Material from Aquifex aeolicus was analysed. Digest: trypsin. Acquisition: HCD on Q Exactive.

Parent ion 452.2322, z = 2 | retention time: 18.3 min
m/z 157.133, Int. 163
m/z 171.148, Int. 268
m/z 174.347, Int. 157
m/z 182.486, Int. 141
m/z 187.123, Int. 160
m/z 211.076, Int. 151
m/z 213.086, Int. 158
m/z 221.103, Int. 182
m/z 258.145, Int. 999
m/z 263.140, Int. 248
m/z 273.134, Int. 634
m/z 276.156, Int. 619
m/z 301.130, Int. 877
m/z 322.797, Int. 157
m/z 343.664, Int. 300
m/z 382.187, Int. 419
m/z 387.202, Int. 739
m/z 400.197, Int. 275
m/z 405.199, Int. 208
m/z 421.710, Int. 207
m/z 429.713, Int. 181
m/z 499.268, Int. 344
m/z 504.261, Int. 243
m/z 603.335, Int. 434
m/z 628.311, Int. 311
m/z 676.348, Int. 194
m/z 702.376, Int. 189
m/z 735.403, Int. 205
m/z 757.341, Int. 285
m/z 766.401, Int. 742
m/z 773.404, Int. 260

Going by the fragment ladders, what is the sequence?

A precursor at m/z 452.2322 with charge 2+ means a neutral mass of 902.450 Da.

y ions, from the C-terminus, starting at water plus a proton (19.018):
y2 276.156: +257.138 = a mass that would fit E + K, or R + T
y3 405.199: +129.043 = E
y4 504.261: +99.062 = V
y5 603.335: +99.074 = V
y6 766.401: +163.066 = Y
Delta mass, final y ion to intact peptide (MH+): 137.06 = H

With a proton (1.007) as the starting point, the b ladder from the N-terminus reads:
b2 301.130: +300.123 = a mass that would fit H + Y, or N + W
b3 400.197: +99.067 = V
b4 499.268: +99.071 = V
b5 628.311: +129.043 = E
From the final b ion to the full peptide (MH+, water subtracted): 257.14 = a mass that would fit A + W, or E + K, or R + T

These singly charged ions give only part of the sequence: HYVVE[257.138].

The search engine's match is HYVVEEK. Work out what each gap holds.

Gap 257.138 -> EK (257.138)
The whole peptide comes to 902.450 Da, against 902.450 measured.

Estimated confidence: firm
Ions assigned:
258.145  y2-H2O+
263.140  YV internal
273.134  a2+
276.156  y2+
301.130  b2+
382.187  b3-H2O+
400.197  b3+
405.199  y3+
499.268  b4+
504.261  y4+
603.335  y5+
628.311  b5+
766.401  y6+